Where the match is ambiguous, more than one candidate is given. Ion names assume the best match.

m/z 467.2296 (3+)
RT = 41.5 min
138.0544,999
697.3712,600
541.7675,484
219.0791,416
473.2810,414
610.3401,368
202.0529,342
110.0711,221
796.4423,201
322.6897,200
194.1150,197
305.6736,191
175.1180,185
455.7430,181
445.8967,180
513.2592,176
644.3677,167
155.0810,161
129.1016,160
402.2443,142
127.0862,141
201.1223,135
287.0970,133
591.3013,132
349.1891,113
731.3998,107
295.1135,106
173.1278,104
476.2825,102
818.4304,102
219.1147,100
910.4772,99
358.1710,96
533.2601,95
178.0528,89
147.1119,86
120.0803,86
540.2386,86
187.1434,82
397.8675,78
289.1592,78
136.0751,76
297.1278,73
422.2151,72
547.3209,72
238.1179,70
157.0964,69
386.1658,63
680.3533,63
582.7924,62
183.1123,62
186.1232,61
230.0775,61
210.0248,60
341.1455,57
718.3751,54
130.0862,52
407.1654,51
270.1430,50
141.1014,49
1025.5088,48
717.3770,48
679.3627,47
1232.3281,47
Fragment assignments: 110.0711 imm H, 129.1016 int. VG-CO, 155.0810 b2-CH4SO, 157.0964 int. VG, 175.1180 y1, 219.0791 b2, 230.0775 int. N[Deamidated]N, 287.0970 int. GN[Deamidated]N, 289.1592 y2, 305.6736 y5^2+, 349.1891 y6^2+, 386.1658 int. VGN[Deamidated]N, 402.2443 y3, 445.8967 parent-CH4SO^3+, 455.7430 y8^2+, 473.2810 y4, 513.2592 y9^2+, 533.2601 y10-NH3^2+, 540.2386 b6-CH4SO, 541.7675 y10^2+, 582.7924 y11-NH3^2+, 591.3013 y11^2+, 610.3401 y5, 679.3627 y6-H2O, 697.3712 y6, 796.4423 y7, 910.4772 y8, 1025.5088 y9
What it could be:
  AM[Oxidation]VGN[Deamidated]NVSHALNR (0.98)
Molecular formula: C56H94N20O20S
Calculated mass: 1398.6674 Da
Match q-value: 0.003
Residues whose order the peaks leave open: A1-M2

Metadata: The sample: organism: bacterioplankton community (unclassified bacteria); material: seawater, 0.2-3 µm filter fraction (free-living bacteria); setting: coastal North Sea, 1 m depth, spring phytoplankton bloom; time: sampling day 7; time of day: 9 pm (late); fraction: gel slice 20. The enzyme used for digestion was trypsin. The mass spectrometer used was Q Exactive, with HCD as the fragmentation method.